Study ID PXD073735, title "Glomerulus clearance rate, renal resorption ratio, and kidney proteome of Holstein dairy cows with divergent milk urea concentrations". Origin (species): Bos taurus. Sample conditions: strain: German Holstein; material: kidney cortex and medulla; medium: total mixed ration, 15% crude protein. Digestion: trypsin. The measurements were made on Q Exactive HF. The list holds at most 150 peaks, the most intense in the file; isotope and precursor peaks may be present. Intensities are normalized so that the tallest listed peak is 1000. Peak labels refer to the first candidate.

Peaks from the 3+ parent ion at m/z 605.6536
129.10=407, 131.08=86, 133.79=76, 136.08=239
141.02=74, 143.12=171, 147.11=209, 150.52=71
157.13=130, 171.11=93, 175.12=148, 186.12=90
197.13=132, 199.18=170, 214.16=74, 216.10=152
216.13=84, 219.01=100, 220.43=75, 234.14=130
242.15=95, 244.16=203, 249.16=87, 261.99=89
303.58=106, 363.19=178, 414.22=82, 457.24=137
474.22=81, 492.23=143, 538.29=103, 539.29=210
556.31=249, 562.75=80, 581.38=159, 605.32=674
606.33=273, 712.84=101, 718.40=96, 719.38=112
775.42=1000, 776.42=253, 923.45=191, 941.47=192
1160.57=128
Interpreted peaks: 147.11 (y1 +K); 234.14 (y2 +S); 363.19 (y3 +E); 492.23 (y4 +E); 718.40 (y6 +II); 775.42 (y7 +G); 1160.57 (y12); 242.15 (b2 +QL); 457.24 (b4 +SQ); 556.31 (b5 +V); 941.47 (b10); 129.10 (y1-H2O); 216.13 (y2-H2O); 474.22 (y4-H2O); 539.29 (b5-NH3); 923.45 (b10-H2O); 214.16 (a2); 143.12 (internal GI-CO); 171.11 (internal GI); 216.10 (internal SQ); 776.42 (y7 isotope)
Assignment: QLSQVVDGGGVGIIEESK
Confidence: very high, 99%
Monoisotopic mass: 1813.9422 Da | Share of listed intensity explained: 55% | Backbone bonds with an ion: 11 of 17 | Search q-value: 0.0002 | Precursor neutral mass: 1813.939 Da | Peptide ends: one end was not made by the enzyme | Order taken from the database: Q1-L2, S3-Q4, D7-G10